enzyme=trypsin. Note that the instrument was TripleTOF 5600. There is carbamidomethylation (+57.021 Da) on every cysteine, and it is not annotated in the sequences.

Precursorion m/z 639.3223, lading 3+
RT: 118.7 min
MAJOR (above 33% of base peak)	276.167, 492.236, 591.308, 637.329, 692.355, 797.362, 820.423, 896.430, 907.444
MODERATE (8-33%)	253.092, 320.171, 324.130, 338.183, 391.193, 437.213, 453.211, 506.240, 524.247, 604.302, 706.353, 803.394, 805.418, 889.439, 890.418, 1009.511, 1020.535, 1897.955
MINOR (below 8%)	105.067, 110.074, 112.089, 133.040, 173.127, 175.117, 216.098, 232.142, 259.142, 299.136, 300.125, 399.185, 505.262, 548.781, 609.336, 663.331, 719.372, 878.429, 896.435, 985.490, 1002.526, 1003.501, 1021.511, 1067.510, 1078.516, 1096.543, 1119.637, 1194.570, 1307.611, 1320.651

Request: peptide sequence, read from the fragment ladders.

For precursor m/z 639.3223 and charge 3+: neutral mass 1914.945 Da.

y series | from C-terminus | start H2O + H+ (19.018):
y1 175.117: +156.099 = R
y2 276.167: +101.050 = T
y3 391.193: +115.026 = D
y4 492.236: +101.043 = T
y5 591.308: +99.072 = V
y6 692.355: +101.047 = T
y7 820.423: +128.068 = Q
y8 907.444: +87.021 = S
y9 1020.535: +113.091 = L/I
From the last y ion up to MH+: 895.42 = a gap that this step does not resolve

From a start of one proton (1.007), the b ions read from the N-terminal end:
b? 338.183: +337.176 = a gap that this step does not resolve
b? 453.211: +115.028 = D
b? 524.247: +71.036 = A
b? 637.329: +113.082 = L/I
b? 797.362: +160.033 = C(+57.02)
b? 896.430: +99.068 = V
b? 1009.511: +113.081 = L/I
b? 1096.543: +87.032 = S

The steps fix <337.176>DALCVLSQTVTDTR, where a mass stands for residues that they leave open. L is written for L/I.

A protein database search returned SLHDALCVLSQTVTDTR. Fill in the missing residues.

SLH weighs 337.175, for the gap of 337.176.
Its calculated mass is 1914.947 Da, and the precursor gives 1914.945.

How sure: 99%
Fragment ions:
* 110.074 = H immonium
* 173.127 = a2
* 175.117 = y1
* 216.098 = internal-SQ
* 253.092 = internal-HD
* 259.142 = y2-NH3
* 276.167 = y2
* 320.171 = b3-H2O
* 324.130 = internal-HDA
* 338.183 = b3
* 391.193 = y3
* 399.185 = b7^2
* 437.213 = internal-LHDA
* 453.211 = b4
* 492.236 = y4
* 505.262 = b9^2
* 506.240 = b5-H2O
* 524.247 = b5
* 548.781 = b10^2
* 591.308 = y5
* 604.302 = b11-NH3^2
* 609.336 = a6
* 637.329 = b6
* 663.331 = b12^2
* 692.355 = y6
* 797.362 = b7
* 803.394 = y7-NH3
* 820.423 = y7
* 878.429 = b8-H2O
* 889.439 = y8-H2O
* 890.418 = y8-NH3
* 896.430 = b8
* 907.444 = y8
* 1002.526 = y9-H2O
* 1003.501 = y9-NH3
* 1009.511 = b9
* 1020.535 = y9
* 1096.543 = b10